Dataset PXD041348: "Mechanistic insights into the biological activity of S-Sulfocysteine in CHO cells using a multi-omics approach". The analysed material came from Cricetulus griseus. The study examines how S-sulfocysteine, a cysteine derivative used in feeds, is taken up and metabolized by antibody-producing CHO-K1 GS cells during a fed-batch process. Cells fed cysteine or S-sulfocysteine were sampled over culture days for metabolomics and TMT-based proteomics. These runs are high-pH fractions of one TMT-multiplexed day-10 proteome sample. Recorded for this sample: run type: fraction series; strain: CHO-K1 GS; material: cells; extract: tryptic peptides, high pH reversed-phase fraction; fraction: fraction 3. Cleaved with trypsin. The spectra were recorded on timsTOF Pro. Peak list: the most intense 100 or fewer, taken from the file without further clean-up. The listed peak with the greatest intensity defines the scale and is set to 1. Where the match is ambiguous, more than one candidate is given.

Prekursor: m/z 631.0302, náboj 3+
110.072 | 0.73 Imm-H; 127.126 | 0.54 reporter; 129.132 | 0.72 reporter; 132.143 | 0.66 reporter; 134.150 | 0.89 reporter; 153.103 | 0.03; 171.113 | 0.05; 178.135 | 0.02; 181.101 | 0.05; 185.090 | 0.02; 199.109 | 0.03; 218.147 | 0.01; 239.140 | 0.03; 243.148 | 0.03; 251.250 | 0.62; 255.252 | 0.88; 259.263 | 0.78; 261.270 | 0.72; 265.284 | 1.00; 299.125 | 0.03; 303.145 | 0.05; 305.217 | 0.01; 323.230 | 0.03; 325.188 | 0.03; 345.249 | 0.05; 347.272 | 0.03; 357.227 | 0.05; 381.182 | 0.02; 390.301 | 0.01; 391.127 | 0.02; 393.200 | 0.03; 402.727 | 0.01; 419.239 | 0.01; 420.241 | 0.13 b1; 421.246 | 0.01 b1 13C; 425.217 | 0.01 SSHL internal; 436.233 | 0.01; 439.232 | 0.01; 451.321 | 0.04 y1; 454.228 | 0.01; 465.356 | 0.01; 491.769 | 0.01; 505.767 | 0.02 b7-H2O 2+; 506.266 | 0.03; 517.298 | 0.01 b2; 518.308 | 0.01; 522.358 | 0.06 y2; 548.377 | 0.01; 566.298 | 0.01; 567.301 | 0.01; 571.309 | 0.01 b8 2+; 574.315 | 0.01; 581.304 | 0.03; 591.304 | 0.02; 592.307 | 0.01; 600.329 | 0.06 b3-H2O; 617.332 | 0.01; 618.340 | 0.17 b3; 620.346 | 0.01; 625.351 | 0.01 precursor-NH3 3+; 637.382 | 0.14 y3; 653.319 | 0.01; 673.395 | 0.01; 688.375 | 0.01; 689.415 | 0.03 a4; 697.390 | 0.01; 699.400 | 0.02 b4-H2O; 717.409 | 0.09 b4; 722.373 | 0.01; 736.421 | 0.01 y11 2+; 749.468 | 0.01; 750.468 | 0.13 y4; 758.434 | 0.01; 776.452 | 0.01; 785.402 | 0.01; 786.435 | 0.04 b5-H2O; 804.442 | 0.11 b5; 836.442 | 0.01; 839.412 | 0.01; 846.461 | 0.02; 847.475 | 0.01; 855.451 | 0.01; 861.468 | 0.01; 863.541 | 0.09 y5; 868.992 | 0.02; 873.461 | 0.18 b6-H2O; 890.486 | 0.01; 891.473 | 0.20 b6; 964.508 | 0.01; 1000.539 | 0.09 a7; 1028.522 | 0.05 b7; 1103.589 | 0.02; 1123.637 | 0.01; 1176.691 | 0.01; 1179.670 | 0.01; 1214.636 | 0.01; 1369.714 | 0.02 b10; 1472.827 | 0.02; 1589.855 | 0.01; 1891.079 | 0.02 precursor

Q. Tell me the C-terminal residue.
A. Lysine, written K.

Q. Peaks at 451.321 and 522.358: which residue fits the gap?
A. The observed gap, 71.037, agrees with the residue mass of alanine (A), 71.037.

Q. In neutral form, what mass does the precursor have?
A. The neutral mass is 1890.069 Da, from (m/z − 1.00728) × 3.

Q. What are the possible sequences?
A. {"[TMTpro]-DPTVSSHLIDAK[TMTpro]": "high, 99%"}